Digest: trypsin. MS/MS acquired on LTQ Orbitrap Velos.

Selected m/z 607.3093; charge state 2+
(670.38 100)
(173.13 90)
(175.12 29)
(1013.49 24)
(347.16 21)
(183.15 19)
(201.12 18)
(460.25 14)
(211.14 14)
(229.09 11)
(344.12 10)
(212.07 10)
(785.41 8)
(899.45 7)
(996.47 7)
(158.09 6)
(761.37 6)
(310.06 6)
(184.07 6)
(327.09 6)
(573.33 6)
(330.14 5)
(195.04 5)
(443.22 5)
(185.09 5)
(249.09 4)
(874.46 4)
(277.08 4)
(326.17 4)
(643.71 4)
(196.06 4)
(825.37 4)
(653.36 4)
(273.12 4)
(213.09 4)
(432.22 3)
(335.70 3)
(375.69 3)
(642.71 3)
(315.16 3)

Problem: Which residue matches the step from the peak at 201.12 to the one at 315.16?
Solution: The spacing of 114.04 matches asparagine (N), whose residue mass is 114.04.

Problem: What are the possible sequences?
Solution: TVNNDPIIGDR, 99%

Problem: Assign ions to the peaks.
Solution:
175.12 → y1
347.16 → y3
460.25 → y4
573.33 → y5
670.38 → y6
335.70 → y6^2
785.41 → y7
899.45 → y8
1013.49 → y9
201.12 → b2
315.16 → b3
158.09 → y1-NH3
273.12 → y2-NH3
330.14 → y3-NH3
443.22 → y4-NH3
653.36 → y6-NH3
996.47 → y9-NH3
173.13 → a2
183.15 → int. PI-CO
185.09 → int. DP-CO
211.14 → int. PI
213.09 → int. DP
229.09 → int. NN
326.17 → int. DPI
344.12 → int. NND